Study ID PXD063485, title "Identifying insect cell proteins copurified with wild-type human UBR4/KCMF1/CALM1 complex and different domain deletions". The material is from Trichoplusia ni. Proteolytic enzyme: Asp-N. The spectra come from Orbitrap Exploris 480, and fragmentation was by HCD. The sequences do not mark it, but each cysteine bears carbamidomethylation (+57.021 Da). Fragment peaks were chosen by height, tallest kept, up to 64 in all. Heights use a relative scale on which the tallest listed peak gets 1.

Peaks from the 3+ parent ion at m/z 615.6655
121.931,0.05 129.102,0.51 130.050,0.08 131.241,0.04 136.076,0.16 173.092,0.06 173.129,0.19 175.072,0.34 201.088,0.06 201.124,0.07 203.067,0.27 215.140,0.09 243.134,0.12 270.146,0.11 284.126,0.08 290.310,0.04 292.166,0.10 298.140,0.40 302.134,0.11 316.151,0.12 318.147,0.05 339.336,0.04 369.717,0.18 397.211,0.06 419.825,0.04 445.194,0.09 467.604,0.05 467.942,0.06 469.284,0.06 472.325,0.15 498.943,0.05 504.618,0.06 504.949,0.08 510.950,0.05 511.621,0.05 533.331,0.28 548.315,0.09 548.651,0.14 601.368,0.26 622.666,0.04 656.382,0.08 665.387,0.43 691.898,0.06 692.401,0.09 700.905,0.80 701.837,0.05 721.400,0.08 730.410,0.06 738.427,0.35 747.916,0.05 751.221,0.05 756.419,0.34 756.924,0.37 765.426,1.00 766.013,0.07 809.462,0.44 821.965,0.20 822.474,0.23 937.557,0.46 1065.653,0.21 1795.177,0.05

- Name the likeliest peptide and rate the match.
  1. DSIEATYKKAHELIRA (confidence 0.99)

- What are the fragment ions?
  136.076: immonium Y; 173.092: int. AT; 173.129: int. SI-CO; 175.072: a2; 201.088: int. EA; 201.124: int. SI; 203.067: b2; 215.140: int. IE-CO; 243.134: int. IE; 284.126: int. EAT-H2O; 292.166: int. YK; 298.140: b3-H2O; 302.134: int. EAT; 316.151: b3; 369.717: y6^2; 445.194: b4; 469.284: y8^2; 472.325: y4; 533.331: y9^2; 548.315: y14^3; 548.651: y14^3 isotope; 601.368: y5; 656.382: y11-H2O^2; 665.387: y11^2; 691.898: y12-H2O^2; 692.401: y12-H2O^2 isotope; 700.905: y12^2; 721.400: y6-NH3; 738.427: y6; 756.419: y13-H2O^2; 756.924: y13-H2O^2 isotope; 765.426: y13^2; 809.462: y7; 821.965: y14^2; 822.474: y14^2 isotope; 937.557: y8; 1065.653: y9